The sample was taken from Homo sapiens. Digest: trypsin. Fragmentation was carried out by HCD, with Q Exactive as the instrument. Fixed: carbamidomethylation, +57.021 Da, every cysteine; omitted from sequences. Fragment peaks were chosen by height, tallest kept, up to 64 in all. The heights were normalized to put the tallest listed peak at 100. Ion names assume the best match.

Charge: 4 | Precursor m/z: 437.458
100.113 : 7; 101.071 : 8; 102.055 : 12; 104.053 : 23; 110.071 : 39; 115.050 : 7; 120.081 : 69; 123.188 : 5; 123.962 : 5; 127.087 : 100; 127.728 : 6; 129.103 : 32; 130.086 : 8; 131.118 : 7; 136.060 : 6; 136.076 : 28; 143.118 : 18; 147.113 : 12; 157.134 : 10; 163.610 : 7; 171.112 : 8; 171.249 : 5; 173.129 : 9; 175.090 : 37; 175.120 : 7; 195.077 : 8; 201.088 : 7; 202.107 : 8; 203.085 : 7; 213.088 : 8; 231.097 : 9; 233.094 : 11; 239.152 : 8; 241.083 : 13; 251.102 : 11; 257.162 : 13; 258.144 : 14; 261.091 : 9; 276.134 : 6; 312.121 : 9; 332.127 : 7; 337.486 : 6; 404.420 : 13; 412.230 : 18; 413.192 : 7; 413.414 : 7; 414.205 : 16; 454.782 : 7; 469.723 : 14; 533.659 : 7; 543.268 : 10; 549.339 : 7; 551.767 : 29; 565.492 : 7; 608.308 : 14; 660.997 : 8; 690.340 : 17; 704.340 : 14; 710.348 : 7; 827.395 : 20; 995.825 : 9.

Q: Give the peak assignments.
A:
101.071 immonium Q
102.055 immonium E
104.053 immonium M
110.071 immonium H
120.081 immonium F
129.103 y1-H2O
130.086 y1-NH3
147.113 y1
175.090 a2
201.088 internal EA
203.085 b2
233.094 internal ME-CO
257.162 y2-H2O
258.144 y2-NH3
261.091 internal ME
276.134 internal FQ
332.127 b3
412.230 y3
413.192 internal FQH
414.205 y6++
469.723 y7-NH3++
543.268 y4
551.767 y8++
608.308 y9++
690.340 y5
827.395 y6

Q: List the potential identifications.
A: AMEEALFQHFMHQK, 99%